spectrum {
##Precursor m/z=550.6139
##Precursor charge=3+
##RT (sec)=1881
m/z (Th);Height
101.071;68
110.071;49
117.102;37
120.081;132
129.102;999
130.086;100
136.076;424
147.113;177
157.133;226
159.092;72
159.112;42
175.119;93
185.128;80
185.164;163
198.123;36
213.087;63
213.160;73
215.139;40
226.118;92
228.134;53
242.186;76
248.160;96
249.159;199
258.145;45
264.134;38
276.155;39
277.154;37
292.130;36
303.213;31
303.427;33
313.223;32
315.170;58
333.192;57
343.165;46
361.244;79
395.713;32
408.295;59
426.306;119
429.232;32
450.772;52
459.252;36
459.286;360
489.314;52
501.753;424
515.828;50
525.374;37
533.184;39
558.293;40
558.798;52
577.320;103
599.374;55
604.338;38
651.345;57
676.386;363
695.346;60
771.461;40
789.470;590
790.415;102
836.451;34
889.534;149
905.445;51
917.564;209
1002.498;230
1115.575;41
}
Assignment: GSVQYLPDWDK[+58.0055]KR - moderate
Neutral mass: 1648.820 Da
Peak labels: y1 (175.119), y2 (303.213), y3 (489.314), y4 (604.338), y5 (790.415), y5²⁺ (395.713), y6 (905.445), y7 (1002.498), y7²⁺ (501.753), y8 (1115.575), y8²⁺ (558.293), y10-NH3²⁺ (695.346), b3-H2O (226.118), imm Q (101.071), imm Y (136.076), imm W (159.092), y8²⁺ isotope (558.798)

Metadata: The proteins were cleaved with trypsin. Instrument used: Q Exactive HF-X.